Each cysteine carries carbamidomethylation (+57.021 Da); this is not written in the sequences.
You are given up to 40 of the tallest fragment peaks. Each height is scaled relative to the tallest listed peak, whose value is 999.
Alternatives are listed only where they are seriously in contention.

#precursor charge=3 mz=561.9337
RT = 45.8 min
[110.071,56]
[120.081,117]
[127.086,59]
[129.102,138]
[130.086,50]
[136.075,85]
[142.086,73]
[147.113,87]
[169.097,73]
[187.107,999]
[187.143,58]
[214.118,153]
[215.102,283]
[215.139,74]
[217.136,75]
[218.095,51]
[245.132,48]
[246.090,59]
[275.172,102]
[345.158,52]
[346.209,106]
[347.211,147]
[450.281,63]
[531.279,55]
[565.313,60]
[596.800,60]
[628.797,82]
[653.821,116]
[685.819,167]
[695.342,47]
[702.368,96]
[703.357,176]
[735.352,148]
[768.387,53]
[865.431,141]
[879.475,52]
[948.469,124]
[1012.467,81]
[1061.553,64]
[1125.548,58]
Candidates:
- DVVNMLM(+15.99)YHDRFK [0.90]
Modifications: oxidation on M7
Formula: C74H114N20O21S2
Share of listed intensity explained: 80%
Bond coverage: 10 of 12
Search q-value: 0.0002
Organism: Mus musculus
Peak assignments:
110.07  imm H
120.08  imm F
129.10  y1-H2O+
130.09  y1-NH3+
136.08  imm Y
147.11  y1+
187.11  a2+
214.12  internal-VN
215.10  b2+
217.14  internal-ML-CO
218.10  internal-NM-CO
245.13  internal-ML
246.09  internal-NM
345.16  internal-VNM
450.28  y3+
565.31  y4+
596.80  y9-CH4SO++
628.80  y9++
653.82  y10-CH4SO++
685.82  y10++
702.37  y5+
703.36  y11-CH4SO++
735.35  y11++
865.43  y6+
948.47  y7-CH4SO+
1012.47  y7+
1061.55  y8-CH4SO+
1125.55  y8+

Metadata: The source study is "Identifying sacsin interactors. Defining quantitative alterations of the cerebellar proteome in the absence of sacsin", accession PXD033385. Species in the dataset: Homo sapiens and Mus musculus. Conditions of this sample: strain: C57BL/6; material: cerebellum; genotype: wild type; extract: whole tissue lysate (8 M urea); method: Orbitrap Exploris 480. Digestion was done with trypsin. Peptide fragmentation: HCD.